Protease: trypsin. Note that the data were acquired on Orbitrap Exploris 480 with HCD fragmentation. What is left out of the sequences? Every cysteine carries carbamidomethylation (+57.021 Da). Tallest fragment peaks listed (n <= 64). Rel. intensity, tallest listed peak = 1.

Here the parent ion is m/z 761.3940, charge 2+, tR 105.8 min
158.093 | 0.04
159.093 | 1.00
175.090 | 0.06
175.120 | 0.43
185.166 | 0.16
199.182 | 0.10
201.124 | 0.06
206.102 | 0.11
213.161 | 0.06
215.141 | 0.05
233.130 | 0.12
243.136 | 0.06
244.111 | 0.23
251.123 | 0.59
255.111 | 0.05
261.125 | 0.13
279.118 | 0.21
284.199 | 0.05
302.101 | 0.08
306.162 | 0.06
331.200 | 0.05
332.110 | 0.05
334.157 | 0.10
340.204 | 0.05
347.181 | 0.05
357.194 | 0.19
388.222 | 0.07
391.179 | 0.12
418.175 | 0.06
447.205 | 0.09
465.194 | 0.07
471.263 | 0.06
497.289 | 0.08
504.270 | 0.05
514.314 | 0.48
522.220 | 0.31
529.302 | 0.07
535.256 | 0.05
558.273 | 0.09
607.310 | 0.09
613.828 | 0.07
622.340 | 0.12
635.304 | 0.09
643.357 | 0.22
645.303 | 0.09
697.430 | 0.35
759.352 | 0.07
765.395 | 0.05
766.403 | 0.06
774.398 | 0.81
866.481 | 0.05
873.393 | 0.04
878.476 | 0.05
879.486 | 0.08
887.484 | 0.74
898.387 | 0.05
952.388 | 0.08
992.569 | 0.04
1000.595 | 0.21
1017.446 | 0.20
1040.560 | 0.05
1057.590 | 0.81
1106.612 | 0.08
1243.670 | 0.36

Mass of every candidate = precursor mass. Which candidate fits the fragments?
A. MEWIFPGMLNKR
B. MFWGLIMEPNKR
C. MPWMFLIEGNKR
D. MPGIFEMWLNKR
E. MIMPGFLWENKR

Candidate B: MFWGLIMEPNKR. Matched b and y ions by option: 1 for A, 13 for B, 1 for C, 1 for D and 1 for E.

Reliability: 99%
Ion assignments:
158.09 → y1-NH3
159.09 → imm W
175.12 → y1
244.11 → WG internal
251.12 → a2
279.12 → b2
284.20 → GLI internal
306.16 → FW-CO internal
334.16 → FW internal
357.19 → WGL internal
391.18 → FWG internal
465.19 → b3
497.29 → y4-NH3
514.31 → y4
522.22 → b4
529.30 → y9++
607.31 → a5
613.83 → y10-NH3++
622.34 → y10++
635.30 → b5
643.36 → y5
774.40 → y6
887.48 → y7
1040.56 → y9-NH3
1057.59 → y9
1243.67 → y10
Probably mixed in: VLPYWFENDVGSNNSGYYR [z=3] - b2 213.16, y4 558.27, y5 645.30, y6 759.35, y7 873.39, y9 1017.45